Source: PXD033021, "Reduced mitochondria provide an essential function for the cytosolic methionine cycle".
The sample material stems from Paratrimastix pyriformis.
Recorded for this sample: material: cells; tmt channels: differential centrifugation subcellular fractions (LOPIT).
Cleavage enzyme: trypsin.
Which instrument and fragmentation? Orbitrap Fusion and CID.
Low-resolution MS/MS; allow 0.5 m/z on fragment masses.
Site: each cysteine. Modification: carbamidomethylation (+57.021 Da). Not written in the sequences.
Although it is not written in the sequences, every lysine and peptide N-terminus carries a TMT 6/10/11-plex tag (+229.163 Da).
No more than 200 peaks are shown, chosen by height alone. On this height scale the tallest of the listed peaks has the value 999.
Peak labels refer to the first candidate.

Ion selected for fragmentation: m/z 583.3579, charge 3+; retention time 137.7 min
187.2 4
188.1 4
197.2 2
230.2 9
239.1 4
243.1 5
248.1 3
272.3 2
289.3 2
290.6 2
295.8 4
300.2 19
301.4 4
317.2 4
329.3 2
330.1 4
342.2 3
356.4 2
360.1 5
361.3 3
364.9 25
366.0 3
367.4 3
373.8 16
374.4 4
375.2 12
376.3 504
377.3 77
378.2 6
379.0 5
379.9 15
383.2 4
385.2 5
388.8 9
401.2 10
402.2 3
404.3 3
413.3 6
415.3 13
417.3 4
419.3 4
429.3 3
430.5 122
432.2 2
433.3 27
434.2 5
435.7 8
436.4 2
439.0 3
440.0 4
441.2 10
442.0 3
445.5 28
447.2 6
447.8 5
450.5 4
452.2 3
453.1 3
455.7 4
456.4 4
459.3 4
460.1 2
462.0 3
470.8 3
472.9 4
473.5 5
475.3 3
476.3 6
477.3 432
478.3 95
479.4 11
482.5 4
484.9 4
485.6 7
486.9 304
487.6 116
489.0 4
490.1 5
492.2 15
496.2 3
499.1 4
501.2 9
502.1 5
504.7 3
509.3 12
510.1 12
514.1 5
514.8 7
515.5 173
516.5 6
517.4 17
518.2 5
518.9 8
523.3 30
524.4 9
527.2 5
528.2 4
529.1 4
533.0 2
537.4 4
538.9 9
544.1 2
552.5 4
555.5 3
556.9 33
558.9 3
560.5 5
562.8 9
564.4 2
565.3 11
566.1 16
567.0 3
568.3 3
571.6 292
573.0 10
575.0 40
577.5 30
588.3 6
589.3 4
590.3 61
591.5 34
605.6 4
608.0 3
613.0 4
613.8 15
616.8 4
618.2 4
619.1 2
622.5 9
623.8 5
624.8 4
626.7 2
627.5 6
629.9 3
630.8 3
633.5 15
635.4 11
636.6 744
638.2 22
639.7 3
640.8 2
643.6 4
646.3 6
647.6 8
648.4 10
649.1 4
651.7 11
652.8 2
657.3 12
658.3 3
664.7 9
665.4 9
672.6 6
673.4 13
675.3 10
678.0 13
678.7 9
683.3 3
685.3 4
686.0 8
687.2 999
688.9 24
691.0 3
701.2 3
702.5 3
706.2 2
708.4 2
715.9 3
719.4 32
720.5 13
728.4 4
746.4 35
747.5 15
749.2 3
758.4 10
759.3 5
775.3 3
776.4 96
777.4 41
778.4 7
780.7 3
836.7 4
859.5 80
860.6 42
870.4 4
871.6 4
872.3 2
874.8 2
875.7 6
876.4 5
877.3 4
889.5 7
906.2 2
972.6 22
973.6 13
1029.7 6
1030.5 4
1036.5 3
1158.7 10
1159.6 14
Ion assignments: 364.9: b6-H2O++, 376.3: y1, 377.3: y1 13C, 430.5: b7++, 445.5: y6++, 477.3: y2, 478.3: y2 13C, 486.9: b8++, 515.5: b9++, 577.5: prec-H2O+++, 590.3: y3, 636.6: b11++, 687.2: b12++, 719.4: y4, 720.5: y4 13C, 746.4: b6, 747.5: b6 13C, 776.4: y5, 777.4: y5 13C, 859.5: b7, 860.6: b7 13C, 972.6: b8, 973.6: b8 13C
Best match: SSLASALIGEITK
Est. probability: 0.99
Other candidates: none in contention
Mass error: +1.2 ppm
Cleavages seen: 7 of 12